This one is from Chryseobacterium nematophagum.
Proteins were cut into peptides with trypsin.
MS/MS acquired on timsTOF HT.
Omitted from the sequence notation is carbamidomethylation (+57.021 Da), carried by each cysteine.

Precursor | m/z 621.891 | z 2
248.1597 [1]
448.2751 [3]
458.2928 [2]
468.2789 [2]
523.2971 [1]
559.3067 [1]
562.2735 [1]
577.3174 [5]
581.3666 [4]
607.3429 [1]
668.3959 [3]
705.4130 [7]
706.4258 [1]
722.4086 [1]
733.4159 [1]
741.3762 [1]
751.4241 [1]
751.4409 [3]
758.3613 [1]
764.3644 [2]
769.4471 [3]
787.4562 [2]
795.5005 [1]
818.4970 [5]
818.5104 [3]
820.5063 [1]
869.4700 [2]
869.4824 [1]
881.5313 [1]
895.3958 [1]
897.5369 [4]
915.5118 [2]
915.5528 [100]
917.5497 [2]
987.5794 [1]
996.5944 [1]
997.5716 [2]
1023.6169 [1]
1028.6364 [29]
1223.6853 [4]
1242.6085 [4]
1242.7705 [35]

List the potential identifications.
TIIPLKELSTK (0.99)

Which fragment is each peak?
248.16: y2; 448.28: y4; 468.28: internal PLKE; 559.31: y5-H2O; 577.32: y5; 581.37: internal PLKEL; 668.40: internal PLKELS; 705.41: y6; 795.50: b7; 818.50: y7; 897.54: y8-H2O; 915.55: y8; 1028.64: y9; 1242.77: p

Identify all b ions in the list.
b7.

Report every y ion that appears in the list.
y2, y4, y5, y6, y7, y8 and y9.